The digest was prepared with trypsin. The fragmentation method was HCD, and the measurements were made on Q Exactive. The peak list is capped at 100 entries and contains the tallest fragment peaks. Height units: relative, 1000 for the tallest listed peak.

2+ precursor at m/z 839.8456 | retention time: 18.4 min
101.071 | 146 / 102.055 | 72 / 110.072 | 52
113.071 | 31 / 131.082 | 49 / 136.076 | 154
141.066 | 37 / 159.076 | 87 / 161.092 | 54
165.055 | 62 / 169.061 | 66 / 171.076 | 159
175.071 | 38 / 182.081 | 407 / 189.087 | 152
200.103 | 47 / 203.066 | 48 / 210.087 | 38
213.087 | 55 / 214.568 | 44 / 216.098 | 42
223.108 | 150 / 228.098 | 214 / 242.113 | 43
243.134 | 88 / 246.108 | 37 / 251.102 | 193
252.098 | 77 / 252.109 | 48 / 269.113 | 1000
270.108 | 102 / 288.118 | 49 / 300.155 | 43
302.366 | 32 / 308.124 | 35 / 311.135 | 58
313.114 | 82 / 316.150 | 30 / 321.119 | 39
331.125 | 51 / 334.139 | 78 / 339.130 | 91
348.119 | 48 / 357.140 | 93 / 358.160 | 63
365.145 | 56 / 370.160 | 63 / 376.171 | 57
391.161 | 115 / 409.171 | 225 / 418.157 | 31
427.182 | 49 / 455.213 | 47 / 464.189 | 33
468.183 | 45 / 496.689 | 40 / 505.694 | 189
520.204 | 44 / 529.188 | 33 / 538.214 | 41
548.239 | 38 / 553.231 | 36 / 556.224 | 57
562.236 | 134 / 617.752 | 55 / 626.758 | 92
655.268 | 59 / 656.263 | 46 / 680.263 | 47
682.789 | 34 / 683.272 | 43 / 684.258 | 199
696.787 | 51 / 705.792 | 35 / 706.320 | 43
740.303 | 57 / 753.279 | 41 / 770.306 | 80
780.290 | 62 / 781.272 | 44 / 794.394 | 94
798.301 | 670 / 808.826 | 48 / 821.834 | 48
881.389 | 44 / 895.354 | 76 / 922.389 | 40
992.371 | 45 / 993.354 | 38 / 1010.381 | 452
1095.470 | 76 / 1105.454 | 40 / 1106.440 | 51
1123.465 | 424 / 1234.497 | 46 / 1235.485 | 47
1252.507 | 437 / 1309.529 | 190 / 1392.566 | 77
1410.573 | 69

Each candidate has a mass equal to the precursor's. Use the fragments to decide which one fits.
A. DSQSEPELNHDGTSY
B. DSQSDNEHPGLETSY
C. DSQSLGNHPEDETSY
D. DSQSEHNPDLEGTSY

DSQSEHNPDLEGTSY, listed as D. Series b and y, matched ions: 13 for A, 12 for B, 10 for C and 22 for D.

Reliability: 0.99
Peak identities:
  182.081 y1
  269.113 y2
  370.160 y3
  427.182 y4
  556.224 y5
  881.389 y8
  203.066 b2
  331.125 b3
  418.157 b4
  684.258 b6
  798.301 b7
  895.354 b8
  1010.381 b9
  505.694 b9^2
  1123.465 b10
  562.236 b10^2
  1252.507 b11
  626.758 b11^2
  1309.529 b12
  655.268 b12^2
  1410.573 b13
  705.792 b13^2
  251.102 y2-18
  409.171 y4-18
  538.214 y5-18
  313.114 b3-18
  529.188 b5-18
  780.290 b7-18
  781.272 b7-17
  992.371 b9-18
  993.354 b9-17
  496.689 b9-18^2
  1105.454 b10-18
  1106.440 b10-17
  553.231 b10-18^2
  1234.497 b11-18
  1235.485 b11-17
  617.752 b11-18^2
  1392.566 b13-18
  696.787 b13-18^2
  740.303 b14-18^2
  175.071 a2
  656.263 a6
  770.306 a7
  1095.470 a10
  131.082 internal-GT-28
  141.066 internal-GT-18
  159.076 internal-GT
  161.092 internal-TS-28
  171.076 internal-TS-18
  189.087 internal-TS
  213.087 internal-PD
  216.098 internal-SQ
  228.098 internal-GTS-18
  243.134 internal-LE
  246.108 internal-GTS
  252.109 internal-HN
  270.108 internal-EGT-18
  288.118 internal-EGT
  300.155 internal-LEG
  358.160 internal-DLE
  455.213 internal-PDLE
  464.189 internal-HNPD
  468.183 internal-SEHN
  101.071 immonium Q
  102.055 immonium E
  110.072 immonium H
  136.076 immonium Y